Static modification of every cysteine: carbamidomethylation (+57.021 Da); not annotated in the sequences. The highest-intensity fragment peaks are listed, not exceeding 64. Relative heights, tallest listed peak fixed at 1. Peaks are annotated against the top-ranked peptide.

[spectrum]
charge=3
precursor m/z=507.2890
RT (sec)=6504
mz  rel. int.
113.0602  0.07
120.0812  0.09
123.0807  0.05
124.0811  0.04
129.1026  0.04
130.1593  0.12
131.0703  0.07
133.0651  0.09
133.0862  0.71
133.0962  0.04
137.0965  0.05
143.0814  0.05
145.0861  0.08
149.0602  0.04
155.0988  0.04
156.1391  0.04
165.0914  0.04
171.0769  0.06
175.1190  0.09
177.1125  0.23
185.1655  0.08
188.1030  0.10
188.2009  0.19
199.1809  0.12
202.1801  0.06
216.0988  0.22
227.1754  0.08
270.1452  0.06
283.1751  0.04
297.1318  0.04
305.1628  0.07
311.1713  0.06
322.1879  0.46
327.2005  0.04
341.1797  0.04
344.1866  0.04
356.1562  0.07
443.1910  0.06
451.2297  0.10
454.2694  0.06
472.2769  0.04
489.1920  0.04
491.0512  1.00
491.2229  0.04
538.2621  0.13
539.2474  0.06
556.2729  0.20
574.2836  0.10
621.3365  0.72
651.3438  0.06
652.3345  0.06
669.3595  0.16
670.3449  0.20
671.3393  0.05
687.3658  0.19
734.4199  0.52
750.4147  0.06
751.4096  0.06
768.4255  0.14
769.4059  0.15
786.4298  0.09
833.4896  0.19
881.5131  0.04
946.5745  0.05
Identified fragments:
* 120.0812 = imm(F)
* 175.1190 = y1
* 188.1030 = a2
* 199.1809 = int. IL-CO
* 216.0988 = b2
* 227.1754 = int. IL
* 305.1628 = y2-NH3
* 311.1713 = y5^2
* 322.1879 = y2
* 356.1562 = b4-H2O
* 443.1910 = b5-H2O
* 451.2297 = y3
* 491.2229 = y4-NH3
* 556.2729 = b6-H2O
* 574.2836 = b6
* 621.3365 = y5
* 669.3595 = b7-H2O
* 670.3449 = b7-NH3
* 687.3658 = b7
* 734.4199 = y6
* 768.4255 = b8-H2O
* 769.4059 = b8-NH3
* 786.4298 = b8
* 833.4896 = y7
* 881.5131 = b9-H2O
* 946.5745 = y8
Hits:
  NTSASILVLLGEFR 99%
Molecular formula: C68H114N18O21
Share of listed intensity explained: 52%
Backbone bonds with an ion: 8 of 13
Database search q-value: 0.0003
Protein's organism: Saccharomyces cerevisiae
Measured neutral mass: 1518.845 Da

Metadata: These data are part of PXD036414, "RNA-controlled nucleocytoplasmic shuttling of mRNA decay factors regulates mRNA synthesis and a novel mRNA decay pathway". Species sampled: Saccharomyces cerevisiae. Cleavage enzyme: trypsin. Fragmentation was carried out by HCD, with Q Exactive as the instrument.